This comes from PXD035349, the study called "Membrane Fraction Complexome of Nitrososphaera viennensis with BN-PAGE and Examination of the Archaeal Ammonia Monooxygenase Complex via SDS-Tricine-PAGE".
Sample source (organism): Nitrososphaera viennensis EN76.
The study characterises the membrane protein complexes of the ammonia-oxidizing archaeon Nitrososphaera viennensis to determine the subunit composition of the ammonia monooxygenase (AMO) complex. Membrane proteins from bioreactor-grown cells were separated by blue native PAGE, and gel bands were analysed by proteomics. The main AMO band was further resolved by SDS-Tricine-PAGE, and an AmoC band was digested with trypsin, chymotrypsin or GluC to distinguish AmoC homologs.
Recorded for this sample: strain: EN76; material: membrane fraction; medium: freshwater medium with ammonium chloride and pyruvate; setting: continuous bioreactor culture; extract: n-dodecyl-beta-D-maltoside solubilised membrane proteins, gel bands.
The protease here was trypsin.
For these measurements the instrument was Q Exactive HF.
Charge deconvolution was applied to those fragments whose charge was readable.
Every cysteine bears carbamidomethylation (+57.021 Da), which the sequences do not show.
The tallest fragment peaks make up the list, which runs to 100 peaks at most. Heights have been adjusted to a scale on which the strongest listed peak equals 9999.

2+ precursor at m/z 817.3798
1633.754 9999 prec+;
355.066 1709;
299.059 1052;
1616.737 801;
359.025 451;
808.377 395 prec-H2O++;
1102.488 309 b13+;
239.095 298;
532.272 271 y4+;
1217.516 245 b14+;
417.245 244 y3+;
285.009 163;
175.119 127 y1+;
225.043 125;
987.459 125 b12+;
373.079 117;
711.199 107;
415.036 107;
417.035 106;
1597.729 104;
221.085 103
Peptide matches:
  KGGSGGGGGESRDDIER, probability 0.90
Formula: C62H104N24O28
Calculated monoisotopic mass: 1632.7452 Da
Cleavages seen: 4 of 16
Measured neutral mass: 1632.745 Da
Residues the ladder does not order: K1-R12, I15-E16